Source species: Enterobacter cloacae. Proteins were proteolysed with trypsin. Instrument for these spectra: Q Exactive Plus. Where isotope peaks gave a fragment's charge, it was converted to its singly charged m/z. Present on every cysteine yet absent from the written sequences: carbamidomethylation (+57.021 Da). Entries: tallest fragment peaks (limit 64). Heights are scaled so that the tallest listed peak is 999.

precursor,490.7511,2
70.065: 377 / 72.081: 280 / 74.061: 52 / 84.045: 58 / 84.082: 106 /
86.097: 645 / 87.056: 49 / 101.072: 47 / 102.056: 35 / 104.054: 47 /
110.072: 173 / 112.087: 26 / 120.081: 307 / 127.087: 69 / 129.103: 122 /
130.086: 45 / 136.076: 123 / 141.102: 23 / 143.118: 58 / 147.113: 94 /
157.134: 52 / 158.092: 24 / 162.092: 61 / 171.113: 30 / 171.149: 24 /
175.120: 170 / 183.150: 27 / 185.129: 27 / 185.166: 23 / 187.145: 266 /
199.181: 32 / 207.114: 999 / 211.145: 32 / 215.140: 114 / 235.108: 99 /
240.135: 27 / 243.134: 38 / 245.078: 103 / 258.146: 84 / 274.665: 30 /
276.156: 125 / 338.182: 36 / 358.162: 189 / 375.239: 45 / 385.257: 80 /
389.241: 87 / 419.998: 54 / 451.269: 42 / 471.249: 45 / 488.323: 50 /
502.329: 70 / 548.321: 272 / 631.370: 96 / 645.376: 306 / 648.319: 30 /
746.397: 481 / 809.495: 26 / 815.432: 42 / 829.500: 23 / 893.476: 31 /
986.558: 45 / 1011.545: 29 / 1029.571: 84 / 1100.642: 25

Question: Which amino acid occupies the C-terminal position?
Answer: Lysine (K).

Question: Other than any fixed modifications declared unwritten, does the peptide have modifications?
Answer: No, none.

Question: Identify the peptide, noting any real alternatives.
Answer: SFDELLEK 99%

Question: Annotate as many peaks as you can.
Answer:
- 147.113: y1
- 276.156: y2
- 389.241: y3
- 502.329: y4
- 631.370: y5
- 746.397: y6
- 893.476: y7
- 235.108: b2
- 129.103: y1-H2O
- 130.086: y1-NH3
- 258.146: y2-H2O
- 207.114: a2
- 215.140: internal EL-CO
- 243.134: internal EL
- 245.078: internal DE
- 358.162: internal DEL
- 471.249: internal DELL
- 84.045: Imm-E-H2O
- 84.082: Imm-K-NH3
- 86.097: Imm-L/I
- 102.056: Imm-E
- 120.081: Imm-F